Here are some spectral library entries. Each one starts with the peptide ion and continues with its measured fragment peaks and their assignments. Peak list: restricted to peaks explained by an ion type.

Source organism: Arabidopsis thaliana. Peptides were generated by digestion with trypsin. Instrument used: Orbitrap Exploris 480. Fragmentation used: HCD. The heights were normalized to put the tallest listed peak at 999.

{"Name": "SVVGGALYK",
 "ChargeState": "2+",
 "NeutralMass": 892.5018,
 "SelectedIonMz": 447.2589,
 "peaks": {"129.103": [69, "y1-H2O"], "130.087": [24, "y1-NH3"], "136.076": [47, "Imm-Y"], "147.113": [64, "y1"], "157.098": [16, "VG internal"], "157.134": [59, "AL-CO internal"], "159.113": [999, "a2"], "185.129": [35, "AL internal"], "186.088": [31, "GGA internal"], "187.108": [304, "b2"], "214.120": [14, "VGG internal"], "242.151": [18, "GAL internal"], "256.166": [13, "VVG internal"], "285.156": [52, "VGGA internal"], "292.167": [16, "y2-H2O"], "299.172": [99, "GGAL internal"], "310.177": [157, "y2"], "354.209": [12, "y7^2"], "423.262": [41, "y3"], "494.298": [12, "y4"], "551.320": [48, "y5"], "608.342": [308, "y6"], "707.411": [435, "y7"]}}
Assignment confidence: firm

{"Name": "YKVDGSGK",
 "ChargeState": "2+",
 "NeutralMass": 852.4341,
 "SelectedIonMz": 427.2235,
 "peaks": {"129.103": [999, "y1-H2O"], "130.087": [34, "y1-NH3"], "136.076": [339, "Imm-Y"], "147.113": [48, "y1"], "186.124": [27, "y2-H2O"], "204.135": [86, "y2"], "272.125": [18, "VDG internal"], "273.157": [28, "y3-H2O"], "275.140": [48, "b2-NH3"], "291.167": [28, "y3"], "292.166": [82, "b2"], "330.179": [17, "y4-H2O"], "337.181": [71, "y7-NH3^2"], "345.693": [123, "y7^2"], "348.188": [203, "y4"], "373.225": [14, "b3-H2O"], "391.235": [34, "b3"], "445.205": [25, "y5-H2O"], "463.215": [191, "y5"], "506.266": [16, "b4"], "544.275": [38, "y6-H2O"], "562.284": [620, "y6"], "690.380": [115, "y7"]}}
Assignment confidence: firm

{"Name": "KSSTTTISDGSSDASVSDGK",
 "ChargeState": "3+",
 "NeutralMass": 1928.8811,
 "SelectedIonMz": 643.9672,
 "peaks": {"129.103": [298, "y1-H2O"], "130.087": [42, "y1-NH3"], "145.061": [117, "GS internal"], "147.077": [41, "SS-CO internal"], "147.113": [60, "y1"], "157.061": [167, "SS-H2O internal"], "159.077": [72, "AS internal"], "173.056": [66, "DG internal"], "175.072": [161, "SS internal"], "186.124": [52, "y2-H2O"], "187.108": [65, "y2-NH3"], "187.145": [93, "TI-CO internal"], "201.124": [47, "IS internal"], "203.067": [350, "SD internal"], "204.135": [534, "y2"], "215.140": [40, "TI internal"], "216.135": [43, "b2"], "242.078": [83, "SDG-H2O internal"], "256.093": [64, "SDA-H2O internal"], "260.088": [195, "SDG internal"], "272.089": [56, "SSD-H2O internal"], "274.104": [98, "SDA internal"], "290.100": [47, "SSD internal"], "294.653": [92, "b6-H2O^2"], "303.167": [52, "b3"], "319.162": [225, "y3"], "347.120": [80, "SDGS internal"], "351.196": [90, "b7-H2O^2"], "361.135": [69, "SSDA internal"], "373.173": [72, "ISDG internal"], "386.205": [50, "b4-H2O"], "388.183": [85, "y4-H2O"], "403.718": [85, "b8^2"], "406.194": [810, "y4"], "424.190": [73, "y9-H2O^2"], "452.225": [42, "b9-H2O^2"], "480.737": [40, "b10-H2O^2"], "487.252": [146, "b5-H2O"], "489.741": [62, "b10^2"], "496.220": [68, "y11-H2O^2"], "505.263": [527, "b5"], "574.289": [65, "y6-H2O"], "588.300": [473, "b6-H2O"], "592.295": [999, "y6"], "606.311": [826, "b6"], "625.282": [64, "b13-H2O^2"], "663.333": [857, "y7"], "691.399": [102, "a7"], "701.383": [217, "b7-H2O"], "719.395": [706, "b7"], "760.348": [81, "y8-H2O"], "778.359": [699, "y8"], "788.418": [84, "b8-H2O"], "806.427": [191, "b8"], "847.381": [111, "y9-H2O"], "865.392": [752, "y9"], "903.444": [51, "b9-H2O"], "921.455": [252, "b9"], "952.425": [226, "y10"], "960.464": [79, "b10-H2O"], "978.477": [211, "b10"], "991.432": [80, "y11-H2O"], "1009.446": [277, "y11"], "1047.500": [142, "b11-H2O"], "1065.506": [78, "b11"], "1106.466": [68, "y12-H2O"], "1124.473": [184, "y12"], "1193.496": [138, "y13-H2O"], "1211.503": [217, "y13"]}}
Assignment confidence: firm